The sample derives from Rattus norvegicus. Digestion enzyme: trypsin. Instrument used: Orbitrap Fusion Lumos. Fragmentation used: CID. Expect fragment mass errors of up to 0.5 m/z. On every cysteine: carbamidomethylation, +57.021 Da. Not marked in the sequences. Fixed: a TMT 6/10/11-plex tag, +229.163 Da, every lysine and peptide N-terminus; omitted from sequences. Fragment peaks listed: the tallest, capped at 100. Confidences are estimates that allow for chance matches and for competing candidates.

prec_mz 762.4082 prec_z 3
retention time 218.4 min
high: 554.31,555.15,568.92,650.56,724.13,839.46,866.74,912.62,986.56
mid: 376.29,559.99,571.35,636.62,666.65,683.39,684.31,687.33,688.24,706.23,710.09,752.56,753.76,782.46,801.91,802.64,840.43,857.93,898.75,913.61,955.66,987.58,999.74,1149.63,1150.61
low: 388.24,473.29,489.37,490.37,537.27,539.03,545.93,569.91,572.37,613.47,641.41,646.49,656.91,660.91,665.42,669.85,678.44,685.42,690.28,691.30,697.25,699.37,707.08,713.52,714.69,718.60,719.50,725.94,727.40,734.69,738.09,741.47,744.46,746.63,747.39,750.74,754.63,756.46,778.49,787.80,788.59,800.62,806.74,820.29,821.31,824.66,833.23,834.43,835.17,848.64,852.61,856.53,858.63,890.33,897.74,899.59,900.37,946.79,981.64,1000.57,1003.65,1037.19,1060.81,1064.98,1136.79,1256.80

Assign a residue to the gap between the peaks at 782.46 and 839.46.
Difference 57.00, in line with glycine (G) (residue mass 57.02).

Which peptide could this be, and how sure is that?
LIDLLDSHYFGVEPPQGR, confident, 99%

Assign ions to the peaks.
- 537.27: y5-NH3
- 554.31: y5
- 555.15: y5 13C
- 568.92: b8^2
- 571.35: b3
- 572.37: b3 13C
- 650.56: b9^2
- 665.42: y6-H2O
- 683.39: y6
- 684.31: y6 13C
- 687.33: y12^2
- 724.13: b10^2
- 752.56: b11^2
- 782.46: y7
- 839.46: y8
- 840.43: y8 13C
- 857.93: y15^2
- 866.74: b13^2
- 912.62: b6
- 913.61: b6 13C
- 981.64: b7-H2O
- 986.56: y9
- 987.58: y9 13C
- 999.74: b7
- 1000.57: b7 13C
- 1136.79: b8
- 1149.63: y10
- 1150.61: y10 13C

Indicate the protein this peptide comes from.
2-oxo-4-hydroxy-4-carboxy-5-ureidoimidazoline decarboxylase (Urad, M0RCU5), residues 162 to 179.

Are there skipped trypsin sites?
Missed cleavages: none.

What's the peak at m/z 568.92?
Ion b8^2 is the peak at m/z 568.92: the first 8 residues (LIDLLDSH), charge 2+.